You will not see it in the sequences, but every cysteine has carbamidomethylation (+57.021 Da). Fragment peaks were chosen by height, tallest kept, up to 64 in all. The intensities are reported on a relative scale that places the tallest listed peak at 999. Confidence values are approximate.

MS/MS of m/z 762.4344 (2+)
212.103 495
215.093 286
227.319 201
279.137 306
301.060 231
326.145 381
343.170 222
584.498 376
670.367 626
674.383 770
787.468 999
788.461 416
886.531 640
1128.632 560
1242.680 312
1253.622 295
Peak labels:
- 674.383: y5+
- 787.468: y6+
- 886.531: y7+
- 1128.632: y9+
- 1242.680: y10+
- 670.367: y11++
- 212.103: int PN
- 326.145: int PNN
Peptide matches:
* AIPNNQVLGK[Lactyl]IER	70%
Neutral mass: 1522.854 Da

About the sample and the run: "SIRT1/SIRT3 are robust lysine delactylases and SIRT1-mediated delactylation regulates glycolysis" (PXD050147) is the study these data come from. Taxonomy: Homo sapiens. Sample details: strain: HepG2; material: cells; health: hepatoblastoma; genotype: SIRT1 knockout; extract: lysine lactylation peptide enrichment (pan anti-Kla). Digestion: trypsin. The fragmentation method was HCD, and the measurements were made on Q Exactive HF.